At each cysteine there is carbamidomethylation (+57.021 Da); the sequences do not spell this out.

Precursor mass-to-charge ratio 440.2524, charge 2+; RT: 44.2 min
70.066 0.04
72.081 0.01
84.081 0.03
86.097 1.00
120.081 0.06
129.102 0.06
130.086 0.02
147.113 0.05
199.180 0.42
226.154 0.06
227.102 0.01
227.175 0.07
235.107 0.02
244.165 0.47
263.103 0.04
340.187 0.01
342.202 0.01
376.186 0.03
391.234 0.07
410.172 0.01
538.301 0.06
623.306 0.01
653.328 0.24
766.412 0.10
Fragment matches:
y1 147.113
y2 244.165
y3 391.234
y4 538.301
y5 653.328
y6 766.412
b2 227.175
b3 342.202
y1-H2O 129.102
y1-NH3 130.086
y2-H2O 226.154
a2 199.180
int(DF-CO) 235.107
int(DF) 263.103
int(LDF) 376.186
int(DFF) 410.172
imm. P 70.066
imm. K-NH3 84.081
imm. L/I 86.097
imm. F 120.081
First choice: LLDFFPK [very high]
Mods: none | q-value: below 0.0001 | Source protein: Uncharacterized protein (NEZAVI_LOCUS2566, A0A9P0E0N0) | Observed mass: 878.490 Da

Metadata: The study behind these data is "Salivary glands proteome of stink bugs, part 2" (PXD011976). Sampled organism(s): Nezara viridula. Sample conditions: material: salivary glands; sex and stage: mature female; extract: soluble protein extract, trypsin digest. The enzyme used for digestion was trypsin. Source instrument: Q Exactive Plus.